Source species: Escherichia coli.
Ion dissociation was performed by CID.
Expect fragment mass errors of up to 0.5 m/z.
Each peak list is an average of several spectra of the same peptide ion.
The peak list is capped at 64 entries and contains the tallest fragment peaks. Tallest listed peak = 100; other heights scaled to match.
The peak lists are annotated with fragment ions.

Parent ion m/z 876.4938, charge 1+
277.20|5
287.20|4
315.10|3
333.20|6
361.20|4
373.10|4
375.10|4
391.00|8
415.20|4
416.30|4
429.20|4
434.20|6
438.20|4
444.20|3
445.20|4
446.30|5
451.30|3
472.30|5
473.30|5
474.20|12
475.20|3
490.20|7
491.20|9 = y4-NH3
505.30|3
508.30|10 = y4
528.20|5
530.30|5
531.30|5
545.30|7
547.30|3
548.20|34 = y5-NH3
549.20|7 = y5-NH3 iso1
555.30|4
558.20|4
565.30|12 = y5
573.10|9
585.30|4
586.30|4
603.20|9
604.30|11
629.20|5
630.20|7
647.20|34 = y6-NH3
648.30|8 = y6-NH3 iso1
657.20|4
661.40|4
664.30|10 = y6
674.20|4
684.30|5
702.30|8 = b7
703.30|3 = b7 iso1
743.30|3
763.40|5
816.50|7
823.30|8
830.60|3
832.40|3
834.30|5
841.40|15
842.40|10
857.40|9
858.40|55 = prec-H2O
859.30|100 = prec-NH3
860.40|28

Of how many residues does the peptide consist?
8 residues.

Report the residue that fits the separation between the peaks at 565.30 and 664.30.
Subtraction gives 99.00, which matches the residue mass of valine (V) (99.07).

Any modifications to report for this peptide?
No reportable modification.

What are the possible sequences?
LVVGGFER (very high)

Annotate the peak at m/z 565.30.
The ion y5 gives the peak at m/z 565.30; it corresponds to the last 5 residues (GGFER), charge 1+.

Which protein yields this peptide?
Lysine--tRNA ligase (lysS, P0A8N3), residues 247 to 254; number of other genes with the same peptide: 1.